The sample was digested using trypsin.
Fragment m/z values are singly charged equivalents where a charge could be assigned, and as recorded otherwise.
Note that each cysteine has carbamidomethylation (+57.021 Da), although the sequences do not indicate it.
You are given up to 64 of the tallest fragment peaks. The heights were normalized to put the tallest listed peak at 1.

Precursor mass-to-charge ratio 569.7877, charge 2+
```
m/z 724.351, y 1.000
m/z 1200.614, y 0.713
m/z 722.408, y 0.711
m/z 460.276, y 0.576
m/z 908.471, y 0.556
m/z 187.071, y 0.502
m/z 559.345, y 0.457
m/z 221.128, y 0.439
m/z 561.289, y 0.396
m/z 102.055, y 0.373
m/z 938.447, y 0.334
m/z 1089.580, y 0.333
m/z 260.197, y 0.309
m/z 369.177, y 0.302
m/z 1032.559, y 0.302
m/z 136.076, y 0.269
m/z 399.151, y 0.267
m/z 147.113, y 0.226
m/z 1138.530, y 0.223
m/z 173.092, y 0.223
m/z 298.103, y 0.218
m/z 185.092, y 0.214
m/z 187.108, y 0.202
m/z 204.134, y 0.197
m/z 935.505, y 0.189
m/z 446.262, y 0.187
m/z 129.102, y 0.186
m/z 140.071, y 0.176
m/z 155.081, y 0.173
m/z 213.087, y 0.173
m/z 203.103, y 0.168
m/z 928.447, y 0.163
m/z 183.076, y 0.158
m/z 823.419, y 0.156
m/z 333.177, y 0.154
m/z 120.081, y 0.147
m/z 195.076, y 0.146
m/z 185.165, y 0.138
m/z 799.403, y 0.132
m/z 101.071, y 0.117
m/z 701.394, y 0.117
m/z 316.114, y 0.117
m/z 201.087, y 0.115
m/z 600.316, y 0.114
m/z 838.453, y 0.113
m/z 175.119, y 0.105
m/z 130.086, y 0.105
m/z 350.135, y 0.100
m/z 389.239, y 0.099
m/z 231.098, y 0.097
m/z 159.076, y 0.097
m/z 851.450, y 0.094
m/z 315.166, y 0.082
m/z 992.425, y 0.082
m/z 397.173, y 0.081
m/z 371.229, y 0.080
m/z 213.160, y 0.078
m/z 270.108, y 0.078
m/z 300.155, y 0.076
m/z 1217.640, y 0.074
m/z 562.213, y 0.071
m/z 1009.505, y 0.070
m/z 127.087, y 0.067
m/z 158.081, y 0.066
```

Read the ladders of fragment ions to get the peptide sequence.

Neutral mass 1137.561 Da (precursor m/z 569.7877, 2+).

y ladder (C-terminus first), start = water + proton (19.018):
y1 147.113: +128.095 = K
y2 260.197: +113.084 = L/I
y3 389.239: +129.042 = E
y4 460.276: +71.037 = A
y5 559.345: +99.069 = V
y6 722.408: +163.063 = Y
y7 851.450: +129.042 = E
y8 908.471: +57.021 = G
Delta (MH+ - last y): 230.10 = maybe E + T, or M + V; order not shown

Together the steps give [230.10 Da]GEYVAELK, with each open stretch written as its mass. Mass does not tell L from I, so L stands for either.

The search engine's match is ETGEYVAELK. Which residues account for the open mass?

ET accounts for the 230.10 gap (calc. 230.090).
Its calculated mass is 1137.555 Da, and the precursor gives 1137.561.

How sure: confident
Ions assigned:
147.113  y1
260.197  y2
389.239  y3
460.276  y4
559.345  y5
722.408  y6
851.450  y7
908.471  y8
231.098  b2
129.102  y1-H2O
130.086  y1-NH3
371.229  y3-H2O
213.087  b2-H2O
270.108  b3-H2O
399.151  b4-H2O
562.213  b5-H2O
102.055  a1
203.103  a2
300.155  internal VAE
350.135  internal GEY
136.076  immonium Y